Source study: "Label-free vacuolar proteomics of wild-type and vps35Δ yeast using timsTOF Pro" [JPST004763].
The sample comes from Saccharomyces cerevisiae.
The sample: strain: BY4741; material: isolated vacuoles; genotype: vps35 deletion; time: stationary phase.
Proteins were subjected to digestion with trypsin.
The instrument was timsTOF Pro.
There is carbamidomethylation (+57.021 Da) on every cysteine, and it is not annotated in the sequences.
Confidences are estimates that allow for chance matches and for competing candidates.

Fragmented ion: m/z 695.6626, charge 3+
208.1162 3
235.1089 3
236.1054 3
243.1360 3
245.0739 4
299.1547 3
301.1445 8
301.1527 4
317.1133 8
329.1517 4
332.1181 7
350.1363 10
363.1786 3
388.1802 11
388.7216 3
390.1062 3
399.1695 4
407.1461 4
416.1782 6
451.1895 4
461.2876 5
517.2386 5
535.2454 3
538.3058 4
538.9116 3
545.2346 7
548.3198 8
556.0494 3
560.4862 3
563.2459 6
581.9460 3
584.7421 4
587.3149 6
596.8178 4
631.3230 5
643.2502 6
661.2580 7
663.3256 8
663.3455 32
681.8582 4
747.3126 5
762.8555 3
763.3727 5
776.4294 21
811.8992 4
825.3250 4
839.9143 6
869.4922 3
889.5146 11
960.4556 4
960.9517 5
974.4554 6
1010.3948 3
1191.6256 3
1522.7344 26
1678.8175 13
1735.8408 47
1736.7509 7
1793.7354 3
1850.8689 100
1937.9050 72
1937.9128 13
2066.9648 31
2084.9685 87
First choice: FSDGGVCTADWLIDSWKK
Certainty: very strong, 99%
Modifications: only the fixed ones
Formula: C94H137N23O29S
Precursor mass error: -0.6 ppm
Explained intensity: 70%
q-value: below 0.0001
Protein's organism: Saccharomyces cerevisiae
Measured neutral mass: 2083.966 Da
Residues whose order the peaks leave open: G5-V6, A9-D10, W16-K18
Ions assigned: b2 (235.1089) | b3-H2O (332.1181) | b3 (350.1363) | y6++ (388.7216) | y3 (461.2876) | internal DSWK (517.2386) | y8++ (538.3058) | b6-H2O (545.2346) | y4 (548.3198) | b6 (563.2459) | y10++ (631.3230) | y5 (663.3455) | y11++ (681.8582) | y6 (776.4294) | y14++ (839.9143) | y7 (889.5146) | y17-H2O++ (960.4556) | y17-H2O++ M+1 (960.9517) | b10 (1010.3948) | y12 (1522.7344) | y14 (1678.8175) | y15 (1735.8408) | y16 (1850.8689) | y17 (1937.9050) | prec (2084.9685)